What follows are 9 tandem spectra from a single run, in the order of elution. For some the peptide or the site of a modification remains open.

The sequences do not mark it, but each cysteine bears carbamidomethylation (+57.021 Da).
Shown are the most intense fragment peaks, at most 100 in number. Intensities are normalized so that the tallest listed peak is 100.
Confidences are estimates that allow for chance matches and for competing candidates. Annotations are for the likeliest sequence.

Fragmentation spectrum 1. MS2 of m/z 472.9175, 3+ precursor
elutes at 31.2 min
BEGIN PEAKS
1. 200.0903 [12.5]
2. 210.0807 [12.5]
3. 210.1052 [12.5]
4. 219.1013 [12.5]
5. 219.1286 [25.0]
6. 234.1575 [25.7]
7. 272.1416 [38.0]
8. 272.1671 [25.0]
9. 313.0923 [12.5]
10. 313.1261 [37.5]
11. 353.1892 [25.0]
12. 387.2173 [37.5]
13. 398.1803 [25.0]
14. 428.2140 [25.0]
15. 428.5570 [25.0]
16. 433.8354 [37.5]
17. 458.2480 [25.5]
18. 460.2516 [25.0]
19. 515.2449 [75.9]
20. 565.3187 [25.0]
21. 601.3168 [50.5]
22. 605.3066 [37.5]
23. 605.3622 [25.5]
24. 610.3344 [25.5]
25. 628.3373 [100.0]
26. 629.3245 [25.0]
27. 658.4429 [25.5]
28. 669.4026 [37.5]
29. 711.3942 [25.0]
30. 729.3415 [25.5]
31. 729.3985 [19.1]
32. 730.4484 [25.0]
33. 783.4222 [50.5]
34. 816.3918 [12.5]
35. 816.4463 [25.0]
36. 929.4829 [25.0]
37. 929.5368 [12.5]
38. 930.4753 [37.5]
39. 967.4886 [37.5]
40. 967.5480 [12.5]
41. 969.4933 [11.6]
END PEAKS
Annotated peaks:
  428.21 y4
  515.24 y5
  628.34 y6
  729.40 y7
  816.45 y8
  929.48 y9
  601.32 b6
  353.19 y3-H2O
  610.33 y6-H2O
  711.39 y7-H2O
ID: TSGEILSTLSGHSK - highly likely

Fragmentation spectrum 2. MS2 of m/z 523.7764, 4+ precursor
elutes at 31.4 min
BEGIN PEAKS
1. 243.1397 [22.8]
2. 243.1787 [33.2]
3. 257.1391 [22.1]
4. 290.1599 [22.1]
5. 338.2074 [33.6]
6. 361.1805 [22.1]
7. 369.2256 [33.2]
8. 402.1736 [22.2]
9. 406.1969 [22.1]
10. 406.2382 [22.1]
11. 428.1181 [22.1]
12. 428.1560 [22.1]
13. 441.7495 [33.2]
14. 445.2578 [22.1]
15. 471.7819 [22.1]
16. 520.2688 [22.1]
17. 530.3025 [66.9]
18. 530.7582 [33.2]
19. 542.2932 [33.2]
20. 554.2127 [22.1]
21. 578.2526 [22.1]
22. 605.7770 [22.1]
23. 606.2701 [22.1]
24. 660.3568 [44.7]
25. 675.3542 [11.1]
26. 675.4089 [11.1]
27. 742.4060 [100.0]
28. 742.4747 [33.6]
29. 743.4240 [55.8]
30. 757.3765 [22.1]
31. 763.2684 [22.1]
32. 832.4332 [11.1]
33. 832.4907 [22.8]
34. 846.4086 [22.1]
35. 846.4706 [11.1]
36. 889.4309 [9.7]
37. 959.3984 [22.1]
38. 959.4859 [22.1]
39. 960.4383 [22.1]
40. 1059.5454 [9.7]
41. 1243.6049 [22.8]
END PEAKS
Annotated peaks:
  742.41 y6
  889.43 y7
  960.44 y8
  1059.55 y9
  530.30 y9++
  606.27 b5
  832.43 b7
  959.49 b17++
  1243.60 y11-NH3
  406.20 internal NKY
ID: ANKYEIINSVAM(ox)PDNIKR - highly likely

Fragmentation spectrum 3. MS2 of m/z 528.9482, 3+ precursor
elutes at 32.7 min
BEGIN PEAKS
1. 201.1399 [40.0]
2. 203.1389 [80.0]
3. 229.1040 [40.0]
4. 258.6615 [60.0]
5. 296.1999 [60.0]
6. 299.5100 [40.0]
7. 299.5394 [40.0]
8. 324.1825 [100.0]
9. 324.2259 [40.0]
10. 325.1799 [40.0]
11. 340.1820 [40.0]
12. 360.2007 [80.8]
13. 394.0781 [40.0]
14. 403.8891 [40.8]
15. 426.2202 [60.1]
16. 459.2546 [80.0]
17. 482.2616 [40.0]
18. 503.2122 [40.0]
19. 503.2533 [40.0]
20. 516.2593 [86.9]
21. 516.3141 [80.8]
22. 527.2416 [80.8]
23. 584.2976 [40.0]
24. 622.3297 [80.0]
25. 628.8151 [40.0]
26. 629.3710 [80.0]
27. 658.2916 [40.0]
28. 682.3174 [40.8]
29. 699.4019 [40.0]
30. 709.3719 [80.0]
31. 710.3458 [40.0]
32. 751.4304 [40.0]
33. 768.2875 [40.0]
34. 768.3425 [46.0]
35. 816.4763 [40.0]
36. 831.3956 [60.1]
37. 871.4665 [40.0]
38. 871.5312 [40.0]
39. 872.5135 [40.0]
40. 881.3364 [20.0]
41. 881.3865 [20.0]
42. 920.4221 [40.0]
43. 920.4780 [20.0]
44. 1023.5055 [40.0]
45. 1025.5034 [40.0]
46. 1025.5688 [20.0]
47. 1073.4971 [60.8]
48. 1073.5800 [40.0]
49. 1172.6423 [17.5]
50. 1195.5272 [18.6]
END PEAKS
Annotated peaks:
  360.20 y3
  459.25 y4
  629.37 y6
  1073.50 y10
  1172.64 y11
  622.33 y12++
  699.40 y7-NH3
  324.18 b3-H2O
  325.18 b3-H2O iso1
ID: EVIAVNQDSLGVQGR - highly likely

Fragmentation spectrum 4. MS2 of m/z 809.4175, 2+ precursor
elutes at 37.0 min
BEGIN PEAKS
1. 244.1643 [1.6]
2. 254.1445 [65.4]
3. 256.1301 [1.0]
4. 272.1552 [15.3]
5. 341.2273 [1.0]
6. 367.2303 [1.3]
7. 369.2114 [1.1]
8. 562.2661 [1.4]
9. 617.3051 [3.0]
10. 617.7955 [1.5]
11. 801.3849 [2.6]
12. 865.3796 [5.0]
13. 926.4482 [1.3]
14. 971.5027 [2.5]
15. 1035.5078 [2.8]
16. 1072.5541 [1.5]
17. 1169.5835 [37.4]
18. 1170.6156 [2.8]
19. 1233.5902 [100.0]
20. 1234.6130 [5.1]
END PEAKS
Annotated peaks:
  244.16 y2
  562.27 y5
  865.38 y8
  1035.51 y10
  1233.59 y12
  617.31 y12++
  272.16 b3
  801.38 y8-CH4SO
  971.50 y10-CH4SO
  1072.55 y11-CH4SO
  1169.58 y12-CH4SO
  254.14 b3-H2O
  367.23 b4-H2O
  256.13 internal PTG
  369.21 internal LPTG
  1234.61 y12 iso1
ID: ALSLPTGIGM(ox)VCASPK - highly likely

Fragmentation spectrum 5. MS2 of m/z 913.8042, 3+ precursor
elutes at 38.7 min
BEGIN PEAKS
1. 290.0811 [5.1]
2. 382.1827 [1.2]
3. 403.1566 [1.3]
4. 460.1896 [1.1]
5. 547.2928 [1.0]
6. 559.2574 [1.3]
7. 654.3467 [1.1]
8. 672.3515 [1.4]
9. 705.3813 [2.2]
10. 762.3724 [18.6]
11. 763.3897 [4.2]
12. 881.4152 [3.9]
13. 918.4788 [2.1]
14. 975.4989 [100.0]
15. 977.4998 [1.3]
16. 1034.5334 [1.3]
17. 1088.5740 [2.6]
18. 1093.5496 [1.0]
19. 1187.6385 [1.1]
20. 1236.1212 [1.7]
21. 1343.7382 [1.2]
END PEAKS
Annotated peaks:
  547.29 y4
  705.38 y6
  762.37 y7
  918.48 y9
  975.50 y10
  1088.57 y11
  1187.64 y12
  1034.53 y20++
  559.26 b5
  672.35 b6
  977.50 y19-NH3++
  654.35 b6-H2O
  290.08 internal CE
  382.18 internal PFH
  403.16 internal ICE
  460.19 internal GICE
ID: VGICELPFHPISSDVIGGVGGTCVIR - highly likely

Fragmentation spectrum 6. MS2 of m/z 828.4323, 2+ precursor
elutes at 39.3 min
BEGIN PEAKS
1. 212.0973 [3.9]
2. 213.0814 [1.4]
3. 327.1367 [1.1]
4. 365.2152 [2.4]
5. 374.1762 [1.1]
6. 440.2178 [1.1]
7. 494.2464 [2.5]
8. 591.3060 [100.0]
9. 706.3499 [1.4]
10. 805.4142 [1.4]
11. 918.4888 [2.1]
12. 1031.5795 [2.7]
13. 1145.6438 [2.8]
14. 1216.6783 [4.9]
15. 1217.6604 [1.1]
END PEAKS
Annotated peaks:
  365.22 y3
  494.25 y4
  591.31 y5
  706.35 y6
  805.41 y7
  918.49 y8
  1031.58 y9
  1145.64 y10
  1216.68 y11
  212.10 b2
  327.14 b3
  440.22 b4
  374.18 internal PEF
ID: NPDLANLLVDPEFAK - almost certain

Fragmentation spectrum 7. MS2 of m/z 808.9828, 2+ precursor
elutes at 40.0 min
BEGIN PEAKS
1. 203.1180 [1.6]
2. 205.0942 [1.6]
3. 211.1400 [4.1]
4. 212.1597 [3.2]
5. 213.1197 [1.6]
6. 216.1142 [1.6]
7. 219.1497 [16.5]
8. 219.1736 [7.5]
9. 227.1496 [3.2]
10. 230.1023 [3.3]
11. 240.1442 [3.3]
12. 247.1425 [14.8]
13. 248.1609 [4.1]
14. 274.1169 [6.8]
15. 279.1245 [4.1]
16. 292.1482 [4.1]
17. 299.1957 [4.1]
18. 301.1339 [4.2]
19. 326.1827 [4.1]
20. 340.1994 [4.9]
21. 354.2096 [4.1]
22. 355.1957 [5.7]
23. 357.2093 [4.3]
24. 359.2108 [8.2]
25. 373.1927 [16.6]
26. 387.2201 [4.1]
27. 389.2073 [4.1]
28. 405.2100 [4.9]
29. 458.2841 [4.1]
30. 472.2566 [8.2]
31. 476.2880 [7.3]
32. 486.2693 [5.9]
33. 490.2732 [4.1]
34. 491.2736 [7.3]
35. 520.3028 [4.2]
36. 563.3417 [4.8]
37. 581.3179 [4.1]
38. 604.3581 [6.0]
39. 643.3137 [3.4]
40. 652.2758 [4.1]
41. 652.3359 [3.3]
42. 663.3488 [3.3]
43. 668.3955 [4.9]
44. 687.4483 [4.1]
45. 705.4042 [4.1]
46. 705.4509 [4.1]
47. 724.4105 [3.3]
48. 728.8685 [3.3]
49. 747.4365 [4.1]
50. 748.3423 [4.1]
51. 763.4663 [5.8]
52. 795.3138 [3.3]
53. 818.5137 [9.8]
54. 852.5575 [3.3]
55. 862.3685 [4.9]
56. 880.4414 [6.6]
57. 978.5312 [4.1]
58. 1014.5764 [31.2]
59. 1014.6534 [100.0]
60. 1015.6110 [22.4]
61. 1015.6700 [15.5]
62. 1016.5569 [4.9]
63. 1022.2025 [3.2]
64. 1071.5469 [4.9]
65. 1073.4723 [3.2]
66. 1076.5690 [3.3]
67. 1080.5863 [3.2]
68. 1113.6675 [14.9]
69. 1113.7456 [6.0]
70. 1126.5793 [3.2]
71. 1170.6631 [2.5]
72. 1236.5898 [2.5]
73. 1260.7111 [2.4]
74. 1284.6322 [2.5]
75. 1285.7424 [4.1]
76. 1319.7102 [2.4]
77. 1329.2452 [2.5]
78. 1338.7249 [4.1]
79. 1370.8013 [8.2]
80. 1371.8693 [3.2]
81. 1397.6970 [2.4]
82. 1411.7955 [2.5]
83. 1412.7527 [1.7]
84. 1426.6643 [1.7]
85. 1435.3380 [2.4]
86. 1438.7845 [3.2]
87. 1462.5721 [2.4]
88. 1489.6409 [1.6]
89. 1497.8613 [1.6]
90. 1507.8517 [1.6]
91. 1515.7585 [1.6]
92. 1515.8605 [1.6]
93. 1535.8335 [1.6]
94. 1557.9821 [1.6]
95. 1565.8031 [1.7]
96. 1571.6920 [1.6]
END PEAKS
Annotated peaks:
  491.27 y5
  604.36 y6
  705.40 y7
  1113.67 y11
  1370.80 y14
  247.14 b2
  486.27 b5-H2O
  219.15 a2
  357.21 internal GSIV
  405.21 internal FGSI
ID: VFGSIVPVLTLGSISK - about even; alternatively VFGSIVPVLTLGSLSK - about even
Mass alone cannot separate the I and L versions.

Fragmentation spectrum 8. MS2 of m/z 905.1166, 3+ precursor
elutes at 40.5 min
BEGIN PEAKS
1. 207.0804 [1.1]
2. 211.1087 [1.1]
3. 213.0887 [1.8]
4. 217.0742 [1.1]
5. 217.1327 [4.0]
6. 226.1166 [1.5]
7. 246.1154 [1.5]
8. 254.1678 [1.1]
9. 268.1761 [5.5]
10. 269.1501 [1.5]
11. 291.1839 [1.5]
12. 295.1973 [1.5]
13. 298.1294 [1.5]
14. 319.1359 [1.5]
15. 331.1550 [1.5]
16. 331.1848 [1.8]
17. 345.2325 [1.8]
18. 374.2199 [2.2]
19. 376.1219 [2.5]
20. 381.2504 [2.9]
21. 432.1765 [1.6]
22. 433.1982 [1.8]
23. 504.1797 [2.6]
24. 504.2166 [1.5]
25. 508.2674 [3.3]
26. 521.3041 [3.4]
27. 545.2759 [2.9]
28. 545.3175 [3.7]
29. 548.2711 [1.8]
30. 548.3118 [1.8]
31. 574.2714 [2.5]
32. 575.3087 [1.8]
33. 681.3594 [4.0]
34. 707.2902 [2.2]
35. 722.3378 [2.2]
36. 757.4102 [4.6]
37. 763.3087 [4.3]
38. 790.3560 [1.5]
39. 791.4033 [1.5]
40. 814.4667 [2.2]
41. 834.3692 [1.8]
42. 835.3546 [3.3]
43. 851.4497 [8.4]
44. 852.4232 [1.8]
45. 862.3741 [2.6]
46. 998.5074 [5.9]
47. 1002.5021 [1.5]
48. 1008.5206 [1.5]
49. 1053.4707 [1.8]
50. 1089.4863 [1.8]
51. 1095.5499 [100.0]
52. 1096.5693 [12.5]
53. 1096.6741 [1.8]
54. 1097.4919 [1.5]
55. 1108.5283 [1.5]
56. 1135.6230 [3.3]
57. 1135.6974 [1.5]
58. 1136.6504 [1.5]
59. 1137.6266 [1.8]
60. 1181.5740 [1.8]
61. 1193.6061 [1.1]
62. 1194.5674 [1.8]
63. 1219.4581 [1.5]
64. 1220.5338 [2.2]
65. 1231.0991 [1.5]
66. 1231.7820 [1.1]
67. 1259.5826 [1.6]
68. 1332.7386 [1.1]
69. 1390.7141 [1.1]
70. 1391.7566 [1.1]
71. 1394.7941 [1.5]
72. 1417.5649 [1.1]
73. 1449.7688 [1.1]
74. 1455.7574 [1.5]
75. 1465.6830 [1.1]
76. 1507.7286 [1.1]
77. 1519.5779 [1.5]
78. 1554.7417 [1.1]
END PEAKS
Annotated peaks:
  521.30 y5
  681.36 y6
  851.45 y8
  998.51 y9
  1095.55 y10
  548.27 y10++
  432.18 b5
  545.28 b6
  757.41 b8
  226.12 internal PAG
  381.25 internal PGII
  722.34 internal PFGLCF
  1096.57 y10 iso1
ID: GGYPGIIVPAGYDSDGVPFGLCFGGLK - highly likely

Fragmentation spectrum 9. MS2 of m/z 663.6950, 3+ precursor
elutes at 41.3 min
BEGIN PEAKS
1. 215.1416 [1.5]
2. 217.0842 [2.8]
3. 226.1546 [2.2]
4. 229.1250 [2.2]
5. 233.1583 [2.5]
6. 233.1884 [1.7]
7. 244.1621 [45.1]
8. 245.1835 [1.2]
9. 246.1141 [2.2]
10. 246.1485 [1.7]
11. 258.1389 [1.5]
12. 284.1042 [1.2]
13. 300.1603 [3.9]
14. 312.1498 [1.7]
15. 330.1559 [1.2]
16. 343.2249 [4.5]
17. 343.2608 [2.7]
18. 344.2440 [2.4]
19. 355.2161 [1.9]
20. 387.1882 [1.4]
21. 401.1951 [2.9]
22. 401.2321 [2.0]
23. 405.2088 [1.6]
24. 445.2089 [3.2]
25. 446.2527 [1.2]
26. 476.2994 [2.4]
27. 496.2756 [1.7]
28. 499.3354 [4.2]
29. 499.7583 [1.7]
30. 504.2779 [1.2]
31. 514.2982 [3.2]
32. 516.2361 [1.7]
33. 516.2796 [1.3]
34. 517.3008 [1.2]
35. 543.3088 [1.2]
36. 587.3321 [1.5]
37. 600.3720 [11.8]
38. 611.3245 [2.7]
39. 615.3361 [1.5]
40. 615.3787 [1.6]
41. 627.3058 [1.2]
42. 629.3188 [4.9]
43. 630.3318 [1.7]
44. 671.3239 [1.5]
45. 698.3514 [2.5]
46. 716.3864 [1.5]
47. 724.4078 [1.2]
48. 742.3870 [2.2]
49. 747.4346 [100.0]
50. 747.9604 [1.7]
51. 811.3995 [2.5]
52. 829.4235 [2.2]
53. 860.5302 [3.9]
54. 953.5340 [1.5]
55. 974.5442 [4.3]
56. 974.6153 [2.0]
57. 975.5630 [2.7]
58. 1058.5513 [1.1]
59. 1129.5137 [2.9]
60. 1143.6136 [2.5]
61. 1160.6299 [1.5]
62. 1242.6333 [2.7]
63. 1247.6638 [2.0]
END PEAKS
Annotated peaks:
  244.16 y2
  343.22 y3
  499.34 y5
  600.37 y6
  747.43 y7
  860.53 y8
  974.54 y9
  1160.63 y10
  1247.66 y11
  300.16 b3
  401.20 b4
  514.30 b5
  629.32 b6
  742.39 b7
  829.42 b8
  1129.51 b10
  1242.63 b11
  226.15 y2-H2O
  1143.61 y10-NH3
  615.34 y11-H2O++
  496.28 b5-H2O
  611.32 b6-H2O
  724.41 b7-H2O
  811.40 b8-H2O
  215.14 internal TL
  217.08 internal DT
  258.14 internal TGV
  405.21 internal FTGV
  630.33 b6 iso1
  975.56 y9 iso1
ID: ALDTLDLSWNLFTGVVPK - almost certain

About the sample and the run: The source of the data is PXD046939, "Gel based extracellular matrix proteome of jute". The sample analysed here came from Corchorus olitorius. Recorded for this sample: strain: O-4; material: seedling. Protein digestion was performed with trypsin. These spectra were measured on TripleTOF 6600.